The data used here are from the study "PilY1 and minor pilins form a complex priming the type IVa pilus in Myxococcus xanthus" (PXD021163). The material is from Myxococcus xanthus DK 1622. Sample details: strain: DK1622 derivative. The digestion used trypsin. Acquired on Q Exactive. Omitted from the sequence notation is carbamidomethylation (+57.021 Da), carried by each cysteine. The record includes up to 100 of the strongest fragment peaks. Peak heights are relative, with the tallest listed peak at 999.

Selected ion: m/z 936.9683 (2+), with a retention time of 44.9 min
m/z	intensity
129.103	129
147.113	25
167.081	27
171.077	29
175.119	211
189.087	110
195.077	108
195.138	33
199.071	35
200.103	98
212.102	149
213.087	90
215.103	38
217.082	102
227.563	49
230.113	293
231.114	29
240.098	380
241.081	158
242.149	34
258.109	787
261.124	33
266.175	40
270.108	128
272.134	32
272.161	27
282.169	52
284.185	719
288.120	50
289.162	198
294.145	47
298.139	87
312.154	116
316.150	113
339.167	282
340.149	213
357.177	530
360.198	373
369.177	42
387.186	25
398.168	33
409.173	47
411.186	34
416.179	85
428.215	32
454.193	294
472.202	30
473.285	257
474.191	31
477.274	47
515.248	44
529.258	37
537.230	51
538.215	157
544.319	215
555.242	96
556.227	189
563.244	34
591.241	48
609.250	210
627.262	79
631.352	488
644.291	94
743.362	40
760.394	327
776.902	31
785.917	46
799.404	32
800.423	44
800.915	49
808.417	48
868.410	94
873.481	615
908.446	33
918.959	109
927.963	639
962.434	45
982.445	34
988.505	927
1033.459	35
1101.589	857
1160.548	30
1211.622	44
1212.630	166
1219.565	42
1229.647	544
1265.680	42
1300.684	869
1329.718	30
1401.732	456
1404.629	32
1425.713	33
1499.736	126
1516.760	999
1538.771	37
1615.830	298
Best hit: QEVN[Deamidated]TAQLDLESALANR (prob. 99%)
Chemical formula: C77H129N23O31 | Calculated mass: 1871.9225 Da | Error: -0.2 ppm | Intensity explained: 81% | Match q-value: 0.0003 | Protein's organism: Myxococcus xanthus | Neutral mass: 1871.922 Da
Peak annotations: y1 at 175.119; int(N[Deamidated]T-CO) at 189.087; int(N[Deamidated]T-H2O) at 199.071; int(AQ) at 200.103; int(VN[Deamidated]) at 215.103; int(N[Deamidated]T) at 217.082; a2 at 230.113; a2+i at 231.114; b2-H2O at 240.098; b2-NH3 at 241.081; int(QL) at 242.149; b2 at 258.109; int(N[Deamidated]TA-H2O) at 270.108; y2-NH3 at 272.134; int(SAL) at 272.161; int(N[Deamidated]TA) at 288.120; y2 at 289.162; int(VN[Deamidated]T-H2O) at 298.139; int(VN[Deamidated]T) at 316.150; b3-H2O at 339.167; b3-NH3 at 340.149; b3 at 357.177; y3 at 360.198; int(VN[Deamidated]TA) at 387.186; int(N[Deamidated]TAQ) at 416.179; int(AQLD) at 428.215; b4-H2O at 454.193; b4 at 472.202; y4 at 473.285; y5 at 544.319; b5-H2O at 555.242; b5-NH3 at 556.227; b6-NH3 at 627.262; y6 at 631.352; b6 at 644.291; y7-NH3 at 743.362; y7 at 760.394; y15-H2O²⁺ at 799.404; y15²⁺ at 808.417; b8-NH3 at 868.410; y8 at 873.481; p-H2O²⁺ at 927.963; b9-H2O at 982.445; y9 at 988.505; y10 at 1101.589; y11-NH3 at 1212.630; y11 at 1229.647; y12 at 1300.684; y13 at 1401.732; y14-NH3 at 1499.736; y14 at 1516.760; y15 at 1615.830